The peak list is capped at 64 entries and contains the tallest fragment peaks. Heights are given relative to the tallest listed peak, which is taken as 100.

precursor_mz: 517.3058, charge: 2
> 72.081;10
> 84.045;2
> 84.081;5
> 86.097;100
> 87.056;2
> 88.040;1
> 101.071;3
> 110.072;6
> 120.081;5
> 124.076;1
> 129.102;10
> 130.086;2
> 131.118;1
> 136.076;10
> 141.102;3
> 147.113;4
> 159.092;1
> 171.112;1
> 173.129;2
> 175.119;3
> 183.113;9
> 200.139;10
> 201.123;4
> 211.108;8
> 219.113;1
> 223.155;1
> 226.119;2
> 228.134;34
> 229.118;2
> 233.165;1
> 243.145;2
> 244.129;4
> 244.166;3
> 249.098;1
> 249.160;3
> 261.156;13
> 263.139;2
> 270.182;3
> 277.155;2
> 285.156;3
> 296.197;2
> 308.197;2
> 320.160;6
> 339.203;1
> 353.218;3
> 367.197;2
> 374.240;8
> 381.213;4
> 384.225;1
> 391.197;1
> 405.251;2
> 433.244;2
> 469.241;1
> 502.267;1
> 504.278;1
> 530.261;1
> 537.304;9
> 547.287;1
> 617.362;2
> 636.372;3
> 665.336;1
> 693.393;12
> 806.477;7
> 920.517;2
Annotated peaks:
* 147.11 = y1
* 261.16 = y2
* 374.24 = y3
* 537.30 = y4
* 636.37 = y5
* 693.39 = y6
* 806.48 = y7
* 920.52 = y8
* 228.13 = b2
* 129.10 = y1-H2O
* 130.09 = y1-NH3
* 243.15 = y2-H2O
* 244.13 = y2-NH3
* 211.11 = b2-NH3
* 381.21 = b4-NH3
* 200.14 = a2
* 171.11 = int. LG
* 249.16 = int. YL-CO
* 263.14 = int. VY
* 270.18 = int. LGV
* 277.16 = int. YL
* 285.16 = int. NLG
* 320.16 = int. GVY
* 384.23 = int. NLGV
* 391.20 = int. YLN
* 433.24 = int. LGVY
* 72.08 = V immonium
* 84.08 = K-NH3 immonium
* 86.10 = L/I immonium
* 87.06 = N immonium
* 136.08 = Y immonium
Peptide call: INLGVYLNK [high, 99%]
Modified residues: none
Elemental formula: C48H80N12O13
Calculated monoisotopic mass: 1032.5968 Da
Intensity explained: 79%
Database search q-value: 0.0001
Order taken from the database: none

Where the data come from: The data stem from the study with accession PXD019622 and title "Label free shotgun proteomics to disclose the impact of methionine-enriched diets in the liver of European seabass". The sample was obtained from Dicentrarchus labrax. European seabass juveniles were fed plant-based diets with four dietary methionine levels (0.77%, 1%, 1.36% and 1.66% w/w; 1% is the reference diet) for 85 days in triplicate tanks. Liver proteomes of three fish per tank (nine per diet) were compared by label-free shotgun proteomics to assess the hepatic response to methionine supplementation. Sample details: material: liver; time: 85 days of feeding. Protein cleavage by trypsin. Instrument = Q Exactive.